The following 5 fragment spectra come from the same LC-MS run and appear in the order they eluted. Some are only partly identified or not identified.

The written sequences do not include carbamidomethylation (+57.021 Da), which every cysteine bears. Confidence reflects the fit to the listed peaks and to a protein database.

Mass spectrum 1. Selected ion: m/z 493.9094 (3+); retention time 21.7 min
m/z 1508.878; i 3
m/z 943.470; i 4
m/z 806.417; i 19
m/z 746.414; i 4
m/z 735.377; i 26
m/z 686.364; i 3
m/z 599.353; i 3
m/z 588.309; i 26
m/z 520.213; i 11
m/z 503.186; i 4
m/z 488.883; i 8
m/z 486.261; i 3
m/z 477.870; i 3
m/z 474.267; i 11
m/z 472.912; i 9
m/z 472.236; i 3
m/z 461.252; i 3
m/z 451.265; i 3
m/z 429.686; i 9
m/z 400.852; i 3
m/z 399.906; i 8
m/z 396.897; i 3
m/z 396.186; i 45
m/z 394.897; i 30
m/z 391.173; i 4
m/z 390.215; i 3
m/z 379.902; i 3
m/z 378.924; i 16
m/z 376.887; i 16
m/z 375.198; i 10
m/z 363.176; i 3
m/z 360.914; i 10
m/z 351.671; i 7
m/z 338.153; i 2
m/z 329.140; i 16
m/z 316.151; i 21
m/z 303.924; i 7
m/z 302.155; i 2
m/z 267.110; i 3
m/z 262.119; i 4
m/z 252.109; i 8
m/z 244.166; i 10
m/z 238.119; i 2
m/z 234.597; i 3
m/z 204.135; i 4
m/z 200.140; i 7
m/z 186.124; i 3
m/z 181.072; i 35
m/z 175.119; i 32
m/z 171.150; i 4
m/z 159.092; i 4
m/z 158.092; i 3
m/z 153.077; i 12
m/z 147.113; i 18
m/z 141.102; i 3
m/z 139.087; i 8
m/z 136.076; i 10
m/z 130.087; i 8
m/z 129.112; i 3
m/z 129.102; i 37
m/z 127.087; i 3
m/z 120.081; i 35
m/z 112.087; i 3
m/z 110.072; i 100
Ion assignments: y1 = 175.119, y3 = 375.198, y4 = 474.267, y5 = 588.309, y6 = 735.377, y7 = 806.417, y8 = 943.470, y8++ = 472.236, b1 = 181.072, y1-NH3 = 158.092, b3-NH3 = 391.173, b4-NH3 = 520.213, b5-NH3++ = 329.140, a1 = 153.077, int FN = 262.119, int EH = 267.110, imm(H) = 110.072, imm(R-NH3) = 112.087, imm(F) = 120.081, imm(R) = 129.112
Ranking: {"(+43.01)-HNLEHAFNVAER": "very strong, 99%"}
Modified residues: carbamylation on the N-terminus | Calculated mass: 1478.7015 Da

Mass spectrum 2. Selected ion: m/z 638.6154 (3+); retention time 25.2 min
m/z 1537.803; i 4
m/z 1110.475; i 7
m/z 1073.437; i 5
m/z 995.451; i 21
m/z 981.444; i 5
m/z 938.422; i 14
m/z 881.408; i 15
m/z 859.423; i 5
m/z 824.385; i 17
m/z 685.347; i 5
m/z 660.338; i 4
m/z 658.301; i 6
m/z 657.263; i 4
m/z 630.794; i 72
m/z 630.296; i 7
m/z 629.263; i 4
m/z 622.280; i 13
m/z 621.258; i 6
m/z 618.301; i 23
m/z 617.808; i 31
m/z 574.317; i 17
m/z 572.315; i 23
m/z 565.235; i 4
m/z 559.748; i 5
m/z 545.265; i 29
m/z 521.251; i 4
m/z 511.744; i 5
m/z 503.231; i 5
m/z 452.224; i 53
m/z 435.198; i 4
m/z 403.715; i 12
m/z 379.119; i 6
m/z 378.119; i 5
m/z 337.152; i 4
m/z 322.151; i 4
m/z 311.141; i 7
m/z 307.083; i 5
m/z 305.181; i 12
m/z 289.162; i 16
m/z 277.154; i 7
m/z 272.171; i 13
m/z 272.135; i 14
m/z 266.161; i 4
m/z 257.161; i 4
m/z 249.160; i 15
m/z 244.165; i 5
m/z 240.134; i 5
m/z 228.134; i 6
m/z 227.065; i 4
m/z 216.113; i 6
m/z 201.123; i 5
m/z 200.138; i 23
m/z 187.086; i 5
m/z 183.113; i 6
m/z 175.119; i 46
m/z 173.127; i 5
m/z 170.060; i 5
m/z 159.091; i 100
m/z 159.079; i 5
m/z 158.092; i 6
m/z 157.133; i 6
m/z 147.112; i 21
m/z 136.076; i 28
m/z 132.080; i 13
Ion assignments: y1 = 175.119, y2 = 289.162, y3 = 452.224, y5 = 824.385, y6 = 881.408, y7 = 938.422, y8 = 995.451, y9 = 1110.475, y1-NH3 = 158.092, y2-NH3 = 272.135, y3-NH3 = 435.198, y4-NH3++ = 311.141, b5-NH3 = 658.301, b10-NH3 = 1073.437, a2 = 272.171, imm(Y) = 136.076, imm(W) = 159.091
Ranking: {"(+43.01)-KQCSKEDGGGWWYNR": "moderate, 80%", "KQCSK(+43.01)EDGGGWWYNR": "very weak, 15%"}
Positional isomers that this scan does not fully resolve.

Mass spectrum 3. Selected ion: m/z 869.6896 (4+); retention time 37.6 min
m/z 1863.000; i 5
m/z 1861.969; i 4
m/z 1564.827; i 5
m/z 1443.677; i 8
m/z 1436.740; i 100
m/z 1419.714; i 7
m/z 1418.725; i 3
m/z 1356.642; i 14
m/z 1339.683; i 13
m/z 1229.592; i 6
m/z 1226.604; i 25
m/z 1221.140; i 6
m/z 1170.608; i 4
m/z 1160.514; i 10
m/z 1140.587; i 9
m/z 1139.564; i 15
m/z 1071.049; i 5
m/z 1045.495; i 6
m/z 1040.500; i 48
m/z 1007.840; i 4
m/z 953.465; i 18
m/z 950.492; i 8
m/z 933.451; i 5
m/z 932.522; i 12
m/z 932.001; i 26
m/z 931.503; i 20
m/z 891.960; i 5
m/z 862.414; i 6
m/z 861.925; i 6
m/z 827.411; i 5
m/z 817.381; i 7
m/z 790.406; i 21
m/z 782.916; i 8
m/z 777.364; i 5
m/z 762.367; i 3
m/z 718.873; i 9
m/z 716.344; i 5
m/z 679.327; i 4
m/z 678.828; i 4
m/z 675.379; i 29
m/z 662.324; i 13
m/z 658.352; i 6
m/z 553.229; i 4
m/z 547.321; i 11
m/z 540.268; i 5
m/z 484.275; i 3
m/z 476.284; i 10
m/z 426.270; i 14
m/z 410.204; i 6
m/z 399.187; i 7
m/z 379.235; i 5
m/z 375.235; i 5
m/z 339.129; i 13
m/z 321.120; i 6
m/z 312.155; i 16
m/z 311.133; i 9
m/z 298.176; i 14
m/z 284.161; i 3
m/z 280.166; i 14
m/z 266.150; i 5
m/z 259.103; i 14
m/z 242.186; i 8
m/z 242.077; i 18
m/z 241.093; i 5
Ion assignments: y3 = 375.235, y4 = 476.284, y5 = 547.321, y6 = 675.379, y7 = 790.406, y8 = 953.465, y9 = 1040.500, y10 = 1139.564, y11 = 1226.604, y12 = 1339.683, y13 = 1436.740, y13++ = 718.873, y14 = 1564.827, y14++ = 782.916, y17++ = 931.503, y27+++ = 1007.840, b2 = 259.103, y6-NH3 = 658.352, y13-H2O = 1418.725, y13-NH3 = 1419.714, b2-H2O = 241.093, b2-NH3 = 242.077, b3-NH3 = 339.129, b5-NH3 = 553.229, int LK = 242.186, int SPV-H2O = 266.150, int PSL-H2O = 280.166, int SPV = 284.161, int PSL = 298.176, int PVD = 312.155, int SPVD = 399.187, int PSLK = 426.270, int PLSVS = 484.275, int PVDID = 540.268, y17++ 13C = 932.001
Ranking: {"(+43.01)-QSPVDIDTHTAKYDPSLKPLSVSYDQATSLR": "very strong, 99%"}
Modified residues: carbamylation on the N-terminus | Calculated mass: 3474.7267 Da

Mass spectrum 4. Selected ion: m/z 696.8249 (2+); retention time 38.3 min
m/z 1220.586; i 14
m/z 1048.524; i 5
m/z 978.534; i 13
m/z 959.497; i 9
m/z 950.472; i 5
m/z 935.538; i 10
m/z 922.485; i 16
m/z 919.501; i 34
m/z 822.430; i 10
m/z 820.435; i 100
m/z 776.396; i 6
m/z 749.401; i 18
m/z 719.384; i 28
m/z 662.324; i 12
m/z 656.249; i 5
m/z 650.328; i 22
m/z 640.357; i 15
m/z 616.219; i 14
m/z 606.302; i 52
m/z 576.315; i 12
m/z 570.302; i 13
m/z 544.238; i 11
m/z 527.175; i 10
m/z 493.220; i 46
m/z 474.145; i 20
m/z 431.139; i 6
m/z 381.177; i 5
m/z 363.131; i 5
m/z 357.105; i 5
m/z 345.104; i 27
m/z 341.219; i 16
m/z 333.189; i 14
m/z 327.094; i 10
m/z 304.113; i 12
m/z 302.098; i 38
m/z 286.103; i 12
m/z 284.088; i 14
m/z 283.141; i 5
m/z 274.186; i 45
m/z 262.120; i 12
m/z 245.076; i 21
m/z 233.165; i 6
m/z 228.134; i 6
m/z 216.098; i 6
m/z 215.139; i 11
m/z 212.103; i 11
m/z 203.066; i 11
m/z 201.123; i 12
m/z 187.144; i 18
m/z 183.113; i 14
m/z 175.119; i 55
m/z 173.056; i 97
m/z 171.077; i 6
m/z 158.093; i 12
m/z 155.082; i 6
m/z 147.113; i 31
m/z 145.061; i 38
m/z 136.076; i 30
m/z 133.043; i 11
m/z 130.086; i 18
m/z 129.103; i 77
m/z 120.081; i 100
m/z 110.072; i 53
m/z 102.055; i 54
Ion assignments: y1 = 175.119, y3 = 333.189, y4 = 493.220, y5 = 606.302, y6 = 719.384, y7 = 820.435, y8 = 919.501, y11 = 1220.586, b1 = 173.056, b3 = 345.104, b4 = 474.145, y1-NH3 = 158.093, b3-H2O = 327.094, b6-H2O = 656.249, a1 = 145.061, int GDE-H2O = 284.088, int GDE = 302.098, imm(E) = 102.055, imm(C(cam)) = 133.043
Ranking: {"(+43.01)-EGDEVTLICSAR": "very strong, 99%"}
Modified residues: carbamylation on the N-terminus | Calculated mass: 1391.6351 Da

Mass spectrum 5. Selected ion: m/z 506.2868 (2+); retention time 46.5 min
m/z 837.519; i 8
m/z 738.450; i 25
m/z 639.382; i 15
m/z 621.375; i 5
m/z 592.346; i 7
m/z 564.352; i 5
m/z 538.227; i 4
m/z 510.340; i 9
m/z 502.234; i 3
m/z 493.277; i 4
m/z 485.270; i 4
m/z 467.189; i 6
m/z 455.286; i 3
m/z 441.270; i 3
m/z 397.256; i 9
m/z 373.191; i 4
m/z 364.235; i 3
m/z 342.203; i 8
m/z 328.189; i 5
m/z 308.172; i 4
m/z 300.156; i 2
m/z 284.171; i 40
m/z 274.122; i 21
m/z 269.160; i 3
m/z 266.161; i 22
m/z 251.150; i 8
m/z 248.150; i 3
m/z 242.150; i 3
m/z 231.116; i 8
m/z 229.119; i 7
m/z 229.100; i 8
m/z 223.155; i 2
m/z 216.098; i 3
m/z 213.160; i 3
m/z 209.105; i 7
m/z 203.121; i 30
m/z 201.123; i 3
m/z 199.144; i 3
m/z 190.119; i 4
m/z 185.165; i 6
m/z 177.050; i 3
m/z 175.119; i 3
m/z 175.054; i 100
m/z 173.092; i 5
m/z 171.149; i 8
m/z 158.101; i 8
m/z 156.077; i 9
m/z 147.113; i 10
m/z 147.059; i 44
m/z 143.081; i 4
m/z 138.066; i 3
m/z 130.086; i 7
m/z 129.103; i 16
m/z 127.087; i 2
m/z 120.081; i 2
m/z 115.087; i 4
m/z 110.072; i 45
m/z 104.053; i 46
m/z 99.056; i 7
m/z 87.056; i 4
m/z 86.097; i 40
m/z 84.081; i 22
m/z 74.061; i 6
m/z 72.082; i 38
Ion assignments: y1 = 147.113, y2 = 284.171, y3 = 397.256, y4 = 510.340, y5 = 639.382, y6 = 738.450, y7 = 837.519, b1 = 175.054, b2 = 274.122, b3 = 373.191, b4 = 502.234, y1-H2O = 129.103, y1-NH3 = 130.086, y2-H2O = 266.161, y5-H2O = 621.375, a1 = 147.059, int VV-CO = 171.149, int VV = 199.144, int VE-CO = 201.123, int LH-CO = 223.155, int VE = 229.119, int LH = 251.150, int VVE = 328.189, int VEL = 342.203, int LLH = 364.235, int VVEL = 441.270, int VELL = 455.286, int ELLH = 493.277, imm(V) = 72.082, imm(K-NH3) = 84.081, imm(L/I) = 86.097, imm(M) = 104.053, imm(H) = 110.072
Ranking: {"(+43.01)-MVVELLHK": "very strong, 99%"}
Modified residues: carbamylation on the N-terminus | Calculated mass: 1010.5583 Da

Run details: The sample material stems from Homo sapiens. Experimental condition: material: lung tissue; clinical group: adjacent non-tumor lung; method: label-free LC-MS/MS, Q Exactive, basic reversed-phase fractionation; fraction: bRPLC fraction 12. Proteins were digested with trypsin. Precursors were fragmented using HCD.